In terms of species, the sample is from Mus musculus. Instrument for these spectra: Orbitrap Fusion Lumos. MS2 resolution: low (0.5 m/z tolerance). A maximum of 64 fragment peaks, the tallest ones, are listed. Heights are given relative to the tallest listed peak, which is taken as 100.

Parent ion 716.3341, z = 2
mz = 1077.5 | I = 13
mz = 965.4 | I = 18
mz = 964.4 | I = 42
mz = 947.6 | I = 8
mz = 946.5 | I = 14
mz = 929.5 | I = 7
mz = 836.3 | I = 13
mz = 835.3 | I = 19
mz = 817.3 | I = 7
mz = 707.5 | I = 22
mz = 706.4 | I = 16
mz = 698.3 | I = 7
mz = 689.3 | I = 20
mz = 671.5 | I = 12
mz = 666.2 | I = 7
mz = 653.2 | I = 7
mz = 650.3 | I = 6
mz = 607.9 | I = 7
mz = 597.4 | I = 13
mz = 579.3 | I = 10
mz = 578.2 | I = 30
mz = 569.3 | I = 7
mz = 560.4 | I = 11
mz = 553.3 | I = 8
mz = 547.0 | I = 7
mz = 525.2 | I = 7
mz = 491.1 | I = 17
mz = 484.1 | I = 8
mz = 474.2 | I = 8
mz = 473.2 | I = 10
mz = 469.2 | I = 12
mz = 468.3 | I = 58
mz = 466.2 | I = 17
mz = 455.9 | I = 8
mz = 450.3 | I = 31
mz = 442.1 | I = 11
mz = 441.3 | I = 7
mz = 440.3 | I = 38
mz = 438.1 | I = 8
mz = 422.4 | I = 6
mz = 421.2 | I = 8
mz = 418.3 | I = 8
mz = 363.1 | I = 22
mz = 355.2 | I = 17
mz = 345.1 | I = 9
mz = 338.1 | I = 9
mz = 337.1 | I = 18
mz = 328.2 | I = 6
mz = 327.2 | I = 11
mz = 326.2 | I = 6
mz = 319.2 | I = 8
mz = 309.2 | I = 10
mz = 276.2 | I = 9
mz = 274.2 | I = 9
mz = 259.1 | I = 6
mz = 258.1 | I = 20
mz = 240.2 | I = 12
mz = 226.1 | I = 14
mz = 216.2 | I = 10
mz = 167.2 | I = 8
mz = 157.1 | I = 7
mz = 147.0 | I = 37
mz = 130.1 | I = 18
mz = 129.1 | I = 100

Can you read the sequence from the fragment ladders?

With a charge of 2+, the precursor at m/z 716.3341 amounts to 1430.654 Da as a neutral molecule.

y ladder (C-terminus first), start = water + proton (19.018):
y1 147.0: +128.0 = K/Q
y2 276.2: +129.2 = E
y3 363.1: +86.9 = S
y4 491.1: +128.0 = K/Q
y5 578.2: +87.1 = S
y6 706.4: +128.2 = K/Q
y7 835.3: +128.9 = E
y8 964.4: +129.1 = E
y9 1077.5: +113.1 = L/I
Last y ion to whole peptide (MH+): 354.2 = an unassigned stretch

b ions in order from the N-terminus, measured from a proton (1.007):
b ion 355.2: +354.2 = an unassigned stretch
b ion 468.3: +113.1 = L/I
b ion 597.4: +129.1 = E

Sequence with mass gaps: [gap 354.2]LEE(K/Q)S(K/Q)SE(K/Q). I and L are not distinguished.

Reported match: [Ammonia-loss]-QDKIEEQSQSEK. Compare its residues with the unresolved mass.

- [Ammonia-loss]-QDK: calculated 354.154, observed 354.2
Calculated mass 1430.653 Da; observed 1430.654 Da.

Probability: 99%
Annotated peaks: 147.0: y1; 276.2: y2; 363.1: y3; 491.1: y4; 578.2: y5; 706.4: y6; 835.3: y7; 418.3: y7²⁺; 964.4: y8; 1077.5: y9; 355.2: b3; 468.3: b4; 597.4: b5; 129.1: y1-H2O; 258.1: y2-H2O; 473.2: y4-H2O; 689.3: y6-NH3; 817.3: y7-H2O; 946.5: y8-H2O; 337.1: b3-H2O; 450.3: b4-H2O; 327.2: a3; 440.3: a4; 569.3: a5; 698.3: a6; 707.5: prec-H2O²⁺; 469.2: b4+i; 947.6: y8-H2O+i; 965.4: y8+i